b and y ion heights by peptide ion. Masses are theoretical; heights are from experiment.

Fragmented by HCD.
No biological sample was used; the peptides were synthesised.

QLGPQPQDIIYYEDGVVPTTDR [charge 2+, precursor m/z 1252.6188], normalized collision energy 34
mz[1980.955] = 5 (y17)
mz[1755.844] = 6 (y15)
mz[1640.817] = 7 (y14)
mz[1527.733] = 17 (y13)
mz[1414.649] = 33 (y12)
mz[1251.585] = 25 (y11)
mz[1088.522] = 19 (y10)
mz[959.479] = 9 (y9)
mz[844.452] = 32 (y8)
mz[787.431] = 4 (y7)
mz[688.362] = 38 (y6)
mz[589.294] = 100 (y5)
mz[396.224] = 23 (b4)
mz[391.194] = 4 (y3)
mz[290.146] = 3 (y2)
mz[175.119] = 33 (y1)

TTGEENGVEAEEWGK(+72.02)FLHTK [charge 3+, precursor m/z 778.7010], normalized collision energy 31
mz[1702.844] = 3 (y14)
mz[1645.822] = 3 (y13)
mz[1546.754] = 31 (y12)
mz[1346.674] = 30 (y10)
mz[1246.507] = 4 (b12)
mz[1217.631] = 49 (y9)
mz[1088.589] = 53 (y8)
mz[1066.500] = 18 (y18^2+)
mz[973.468] = 20 (y16^2+)
mz[908.947] = 25 (y15^2+)
mz[902.509] = 46 (y7)
mz[851.925] = 8 (y14^2+)
mz[845.488] = 14 (y6)
mz[823.415] = 11 (y13^2+)
mz[788.342] = 12 (b8)
mz[773.880] = 11 (y12^2+)
mz[709.359] = 12 (y11^2+)
mz[689.274] = 4 (b7)
mz[645.372] = 51 (y5)
mz[632.252] = 3 (b6)
mz[609.319] = 17 (y9^2+)
mz[544.798] = 22 (y8^2+)
mz[498.303] = 38 (y4)
mz[451.758] = 4 (y7^2+)
mz[389.167] = 23 (b4)
mz[385.219] = 75 (y3)
mz[323.190] = 2 (y5^2+)
mz[248.160] = 41 (y2)
mz[203.103] = 100 (b2)
mz[147.113] = 74 (y1)

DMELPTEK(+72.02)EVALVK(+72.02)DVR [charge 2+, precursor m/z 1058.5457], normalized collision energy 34
mz[1627.890] = 67 (y13)
mz[1100.631] = 19 (y9)
mz[971.588] = 25 (y8)
mz[872.520] = 19 (y7)
mz[589.330] = 20 (y4)
mz[376.117] = 32 (b3)
mz[274.187] = 53 (y2)
mz[247.075] = 39 (b2)
mz[175.119] = 100 (y1)

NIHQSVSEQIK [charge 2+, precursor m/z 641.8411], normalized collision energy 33
mz[1136.569] = 4 (b10)
mz[1055.548] = 43 (y9)
mz[1023.485] = 20 (b9)
mz[918.489] = 51 (y8)
mz[895.427] = 10 (b8)
mz[790.430] = 59 (y7)
mz[766.384] = 5 (b7)
mz[703.398] = 12 (y6)
mz[679.352] = 9 (b6)
mz[604.330] = 19 (y5)
mz[584.820] = 5 (y10^2+)
mz[580.284] = 7 (b5)
mz[528.278] = 100 (y9^2+)
mz[517.298] = 4 (y4)
mz[512.246] = 1 (b9^2+)
mz[493.252] = 15 (b4)
mz[459.748] = 1 (y8^2+)
mz[448.217] = 2 (b8^2+)
mz[388.255] = 8 (y3)
mz[383.696] = 1 (b7^2+)
mz[365.193] = 37 (b3)
mz[260.197] = 19 (y2)
mz[228.134] = 5 (b2)
mz[147.113] = 26 (y1)

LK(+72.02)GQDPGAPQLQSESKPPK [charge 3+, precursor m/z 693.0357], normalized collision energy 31
mz[1521.754] = 1 (b14)
mz[1463.785] = 4 (y14)
mz[1366.733] = 1 (y13)
mz[1309.711] = 2 (y12)
mz[1238.674] = 43 (y11)
mz[1141.621] = 8 (y10)
mz[1064.537] = 8 (b10)
mz[1013.563] = 16 (y9)
mz[936.479] = 1 (b9)
mz[900.479] = 28 (y8)
mz[882.450] = 24 (y17^2+)
mz[853.939] = 2 (y16^2+)
mz[839.426] = 60 (b8)
mz[789.910] = 14 (y15^2+)
mz[772.420] = 24 (y7)
mz[768.389] = 12 (b7)
mz[732.396] = 85 (y14^2+)
mz[711.367] = 2 (b6)
mz[685.388] = 18 (y6)
mz[619.841] = 82 (y11^2+)
mz[614.314] = 18 (b5)
mz[571.314] = 2 (y10^2+)
mz[556.345] = 8 (y5)
mz[532.772] = 1 (b10^2+)
mz[507.285] = 7 (y9^2+)
mz[499.287] = 4 (b4)
mz[469.313] = 3 (y4)
mz[468.743] = 2 (b9^2+)
mz[420.217] = 14 (b8^2+)
mz[384.698] = 5 (b7^2+)
mz[371.229] = 11 (b3)
mz[356.187] = 4 (b6^2+)
mz[341.218] = 100 (y3)
mz[314.207] = 60 (b2)
mz[244.166] = 14 (y2)
mz[171.113] = 2 (y3^2+)
mz[147.113] = 11 (y1)

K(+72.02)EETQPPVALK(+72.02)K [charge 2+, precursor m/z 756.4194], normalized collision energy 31
mz[1365.726] = 3 (b11)
mz[1311.715] = 2 (y11)
mz[1182.673] = 12 (y10)
mz[1053.630] = 11 (y9)
mz[981.489] = 5 (b8)
mz[952.583] = 4 (y8)
mz[824.524] = 100 (y7)
mz[785.368] = 3 (b6)
mz[727.471] = 11 (y6)
mz[688.315] = 13 (b5)
mz[630.419] = 1 (y5)
mz[560.256] = 11 (b4)
mz[531.350] = 15 (y4)
mz[460.313] = 13 (y3)
mz[459.209] = 29 (b3)
mz[412.766] = 6 (y7^2+)
mz[393.187] = 3 (b6^2+)
mz[364.239] = 3 (y6^2+)
mz[347.229] = 23 (y2)
mz[330.166] = 47 (b2)
mz[147.113] = 30 (y1)

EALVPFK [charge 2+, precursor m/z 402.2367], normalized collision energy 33
mz[674.424] = 2 (y6)
mz[657.361] = 4 (b6)
mz[603.386] = 3 (y5)
mz[490.302] = 17 (y4)
mz[391.234] = 100 (y3)
mz[294.181] = 42 (y2)
mz[201.087] = 7 (b2)
mz[147.113] = 35 (y1)

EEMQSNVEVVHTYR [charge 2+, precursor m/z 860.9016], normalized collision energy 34
mz[1462.711] = 4 (y12)
mz[1331.670] = 24 (y11)
mz[1203.612] = 100 (y10)
mz[1116.580] = 45 (y9)
mz[1002.537] = 36 (y8)
mz[903.468] = 78 (y7)
mz[818.335] = 4 (b7)
mz[774.426] = 39 (y6)
mz[731.859] = 3 (y12^2+)
mz[675.357] = 50 (y5)
mz[576.289] = 56 (y4)
mz[518.192] = 5 (b4)
mz[439.230] = 27 (y3)
mz[390.133] = 12 (b3)
mz[338.182] = 18 (y2)
mz[259.092] = 49 (b2)
mz[175.119] = 41 (y1)

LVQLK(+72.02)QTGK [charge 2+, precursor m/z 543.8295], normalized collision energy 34
mz[973.568] = 21 (y8)
mz[874.499] = 100 (y7)
mz[746.441] = 87 (y6)
mz[633.357] = 74 (y5)
mz[454.302] = 4 (b4)
mz[442.266] = 22 (b7^2+)
mz[437.753] = 10 (y7^2+)
mz[433.241] = 43 (y4)
mz[341.218] = 37 (b3)
mz[317.182] = 7 (y5^2+)
mz[305.182] = 35 (y3)
mz[213.160] = 57 (b2)
mz[204.134] = 19 (y2)
mz[147.113] = 37 (y1)